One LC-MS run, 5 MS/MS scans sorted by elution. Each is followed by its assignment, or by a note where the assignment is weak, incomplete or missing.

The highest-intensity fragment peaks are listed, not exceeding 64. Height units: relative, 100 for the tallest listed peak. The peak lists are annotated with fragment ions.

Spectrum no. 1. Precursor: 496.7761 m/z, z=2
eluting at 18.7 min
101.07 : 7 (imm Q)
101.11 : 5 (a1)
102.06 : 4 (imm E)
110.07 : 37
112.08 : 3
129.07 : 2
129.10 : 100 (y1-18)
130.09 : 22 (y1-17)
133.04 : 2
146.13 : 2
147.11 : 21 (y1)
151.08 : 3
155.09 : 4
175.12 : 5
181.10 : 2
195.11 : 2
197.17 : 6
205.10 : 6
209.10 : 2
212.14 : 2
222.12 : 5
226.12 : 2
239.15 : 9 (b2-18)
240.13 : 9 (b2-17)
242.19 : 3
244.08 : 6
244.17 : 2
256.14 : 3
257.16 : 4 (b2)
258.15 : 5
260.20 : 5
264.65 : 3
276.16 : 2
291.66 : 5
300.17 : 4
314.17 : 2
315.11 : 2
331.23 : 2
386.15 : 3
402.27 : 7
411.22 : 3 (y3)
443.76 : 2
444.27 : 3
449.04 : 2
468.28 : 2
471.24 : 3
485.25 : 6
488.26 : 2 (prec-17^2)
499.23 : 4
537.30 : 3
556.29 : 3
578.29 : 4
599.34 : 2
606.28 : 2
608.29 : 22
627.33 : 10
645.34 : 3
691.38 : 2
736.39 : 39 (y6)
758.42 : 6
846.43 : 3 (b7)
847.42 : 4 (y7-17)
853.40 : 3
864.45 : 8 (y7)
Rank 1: KQPVEIEK with a sodium ion in place of a proton (+21.982 Da); the site is not settled
Conf.: probable, 85%
Competing matches: KQPVEEIK and a sodium ion in place of a proton (+21.982 Da), position not fixed by the fragments (unlikely, 5%)
Organism: Equus caballus

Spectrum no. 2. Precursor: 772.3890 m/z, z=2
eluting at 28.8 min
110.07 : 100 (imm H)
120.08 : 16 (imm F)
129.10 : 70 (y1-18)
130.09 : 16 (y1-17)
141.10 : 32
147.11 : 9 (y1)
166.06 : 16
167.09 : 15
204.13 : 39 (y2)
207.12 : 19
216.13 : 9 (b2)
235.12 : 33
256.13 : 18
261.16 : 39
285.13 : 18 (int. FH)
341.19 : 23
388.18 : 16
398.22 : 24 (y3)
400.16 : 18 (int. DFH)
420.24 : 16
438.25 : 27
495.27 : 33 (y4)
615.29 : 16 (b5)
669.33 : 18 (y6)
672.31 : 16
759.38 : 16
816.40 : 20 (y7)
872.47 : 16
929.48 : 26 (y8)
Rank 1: SKDFHLFSSPH[+57.0215]GK
Conf.: unlikely, 30%
Competing matches: [+57.0215]-SKDFHLFSSPHGK (unlikely, 20%); SKD[+57.0215]FHLFSSPHGK (unlikely, 15%); SKDFH[+57.0215]LFSSPHGK (unlikely, 5%)

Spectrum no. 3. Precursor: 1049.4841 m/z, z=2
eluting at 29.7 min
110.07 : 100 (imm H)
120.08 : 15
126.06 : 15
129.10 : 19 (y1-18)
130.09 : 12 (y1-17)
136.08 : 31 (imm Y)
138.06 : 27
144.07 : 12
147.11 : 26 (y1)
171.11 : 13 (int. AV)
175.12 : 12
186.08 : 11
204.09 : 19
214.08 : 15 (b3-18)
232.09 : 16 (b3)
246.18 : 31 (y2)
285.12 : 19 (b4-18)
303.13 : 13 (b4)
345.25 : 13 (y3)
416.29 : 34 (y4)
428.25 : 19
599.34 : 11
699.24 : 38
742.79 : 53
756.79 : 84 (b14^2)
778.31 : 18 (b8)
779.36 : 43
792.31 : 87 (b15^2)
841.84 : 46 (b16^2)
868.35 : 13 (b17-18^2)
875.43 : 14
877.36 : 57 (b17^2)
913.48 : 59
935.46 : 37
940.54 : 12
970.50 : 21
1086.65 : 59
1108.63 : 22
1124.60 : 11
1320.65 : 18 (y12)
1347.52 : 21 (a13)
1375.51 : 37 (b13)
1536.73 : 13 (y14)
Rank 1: SGSAC[+57.0215]VDTPEEGYHAVAVVK and a sodium ion in place of a proton (+21.982 Da), position not fixed by the fragments
Conf.: probable, 90%
Competing matches: none in contention
Organism: Equus caballus

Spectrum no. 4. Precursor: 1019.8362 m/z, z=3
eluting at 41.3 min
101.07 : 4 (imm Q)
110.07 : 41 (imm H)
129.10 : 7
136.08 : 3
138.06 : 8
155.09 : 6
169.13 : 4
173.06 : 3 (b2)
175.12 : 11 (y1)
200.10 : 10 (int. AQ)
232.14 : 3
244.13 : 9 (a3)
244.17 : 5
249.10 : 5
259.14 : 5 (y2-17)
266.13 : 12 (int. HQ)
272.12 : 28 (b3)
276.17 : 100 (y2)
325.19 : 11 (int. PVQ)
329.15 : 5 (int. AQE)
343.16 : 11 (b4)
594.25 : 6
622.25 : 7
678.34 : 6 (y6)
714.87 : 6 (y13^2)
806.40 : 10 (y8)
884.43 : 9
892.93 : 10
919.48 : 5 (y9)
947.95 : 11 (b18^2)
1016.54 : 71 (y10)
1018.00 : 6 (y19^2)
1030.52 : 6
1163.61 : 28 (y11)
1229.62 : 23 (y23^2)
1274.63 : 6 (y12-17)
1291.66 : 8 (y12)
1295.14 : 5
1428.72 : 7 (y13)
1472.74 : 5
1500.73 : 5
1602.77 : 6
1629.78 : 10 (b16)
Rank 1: DGVAQEPVQVGSPTIEHQFPLGAVTSDTR with a sodium ion in place of a proton (+21.982 Da); the site is not settled
Conf.: probable, 90%
Competing matches: none in contention
Organism: Equus caballus

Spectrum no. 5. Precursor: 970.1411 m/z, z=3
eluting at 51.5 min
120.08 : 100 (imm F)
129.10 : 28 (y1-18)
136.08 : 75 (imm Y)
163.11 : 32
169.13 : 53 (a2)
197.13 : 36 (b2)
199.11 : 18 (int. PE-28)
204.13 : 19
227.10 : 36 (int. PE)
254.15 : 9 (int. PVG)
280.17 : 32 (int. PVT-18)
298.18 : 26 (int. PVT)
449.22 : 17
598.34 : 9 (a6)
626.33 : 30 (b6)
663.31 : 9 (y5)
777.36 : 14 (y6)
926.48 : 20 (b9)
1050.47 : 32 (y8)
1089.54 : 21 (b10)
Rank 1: VPVGC[+57.0215]LVSNYFPEPVTVSWNC[+57.0215]D[+57.0215]ALK
Conf.: unlikely, 25%
Competing matches: VPVGC[+57.0215]LVSNYFPEPVTVSWNC[+57.0215]DALK[+57.0215] (unlikely, 15%)

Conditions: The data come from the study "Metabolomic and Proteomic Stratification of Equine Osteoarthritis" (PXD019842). Organism: Equus caballus. Experimental condition: material: synovial fluid; extract: native (no depletion). Digest: trypsin. The mass spectrometer was Q Exactive.